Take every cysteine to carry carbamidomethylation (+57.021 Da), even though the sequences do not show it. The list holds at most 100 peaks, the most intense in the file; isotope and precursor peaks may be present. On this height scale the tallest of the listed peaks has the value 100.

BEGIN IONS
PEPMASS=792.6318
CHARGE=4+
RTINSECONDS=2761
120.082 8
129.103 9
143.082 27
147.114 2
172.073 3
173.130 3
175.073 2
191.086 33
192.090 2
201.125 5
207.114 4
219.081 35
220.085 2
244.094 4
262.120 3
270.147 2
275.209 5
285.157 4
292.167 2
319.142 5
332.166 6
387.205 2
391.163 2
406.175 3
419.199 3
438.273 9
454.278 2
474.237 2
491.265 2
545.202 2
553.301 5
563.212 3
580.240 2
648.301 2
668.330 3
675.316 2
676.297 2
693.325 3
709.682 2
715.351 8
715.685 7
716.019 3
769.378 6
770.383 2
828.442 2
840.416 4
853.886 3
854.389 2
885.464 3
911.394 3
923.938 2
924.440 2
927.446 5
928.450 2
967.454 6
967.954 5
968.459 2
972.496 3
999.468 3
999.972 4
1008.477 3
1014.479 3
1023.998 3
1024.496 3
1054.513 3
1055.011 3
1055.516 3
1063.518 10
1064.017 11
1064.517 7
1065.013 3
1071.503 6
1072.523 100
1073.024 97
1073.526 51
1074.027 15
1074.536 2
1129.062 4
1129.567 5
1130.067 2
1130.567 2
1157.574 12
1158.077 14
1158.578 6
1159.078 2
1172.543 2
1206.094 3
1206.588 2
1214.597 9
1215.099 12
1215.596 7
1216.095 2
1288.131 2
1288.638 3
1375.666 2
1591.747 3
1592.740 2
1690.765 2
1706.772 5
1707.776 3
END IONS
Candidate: SMISSSFNGLPLSRPNYGSTGSSATDDYKK - confident
Modified residues: none; Molecular formula: C135H211N37O49S; Calculated mass: 3166.4877 Da; Precursor error: +3.3 ppm; Backbone bonds with an ion: 23 of 29; Order not fixed by the main ion series: S1-M2, P15-S19
Peak labels: 120.08 is imm. F, 129.10 is y1-H2O, 147.11 is y1, 172.07 is int(NG), 173.13 is int(IS-CO), 175.07 is int(SS), 191.09 is a2, 192.09 is a2+i, 201.13 is int(IS), 219.08 is b2, 220.09 is b2+i, 262.12 is int(FN), 275.21 is y2, 285.16 is int(NGL), 292.17 is int(YK), 319.14 is int(FNG), 332.17 is b3, 406.18 is int(SFNG), 419.20 is b4, 438.27 is y3, 454.28 is int(PLSR), 553.30 is y4, 668.33 is y5, 715.35 is y20³⁺, 715.69 is y20³⁺+i, 716.02 is y20³⁺+2i, 769.38 is y6, 770.38 is y6+i, 840.42 is y7, 911.39 is b9, 923.94 is y17²⁺, 924.44 is y17²⁺+i, 927.45 is y8, 928.45 is y8+i, 967.45 is y18²⁺, 967.95 is y18²⁺+i, 968.46 is y18²⁺+2i, 1014.48 is y9, 1024.00 is y19²⁺, 1024.50 is y19²⁺+i, 1063.52 is y20-H2O²⁺, 1064.02 is y20-H2O²⁺+i, 1064.52 is y20-H2O²⁺+2i, 1065.01 is y20-H2O²⁺+3i, 1071.50 is y10, 1072.52 is y20²⁺, 1073.02 is y20²⁺+i, 1073.53 is y20²⁺+2i, 1074.03 is y20²⁺+3i, 1129.06 is y21²⁺, 1129.57 is y21²⁺+i, 1130.07 is y21²⁺+2i, 1130.57 is y21²⁺+3i, 1157.57 is y22²⁺, 1158.08 is y22²⁺+i, 1158.58 is y22²⁺+2i, 1159.08 is y22²⁺+3i, 1172.54 is y11, 1206.09 is y23-NH3²⁺, 1206.59 is y23-NH3²⁺+i, 1214.60 is y23²⁺, 1215.10 is y23²⁺+i, 1215.60 is y23²⁺+2i, 1216.10 is y23²⁺+3i, 1288.13 is y24²⁺, 1288.64 is y24²⁺+i, 1690.77 is y16

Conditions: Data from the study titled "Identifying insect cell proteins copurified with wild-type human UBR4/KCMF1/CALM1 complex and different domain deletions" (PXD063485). Taxon: Trichoplusia ni. Complexes overexpressed in High Five cells, purified by HisTrap and size-exclusion chromatography; in-solution urea denaturation, DTT/IAA, digestion with trypsin, LysC or AspN (semi-specific N-terminal search); Orbitrap Exploris 480. Recorded for this sample: strain: High Five cells; material: purified recombinant human UBR4/KCMF1/CALM1 complex with copurified insect proteins; extract: HisTrap affinity and size-exclusion purification. The digesting enzyme was trypsin. The instrument was Orbitrap Exploris 480, and the fragmentation method was HCD.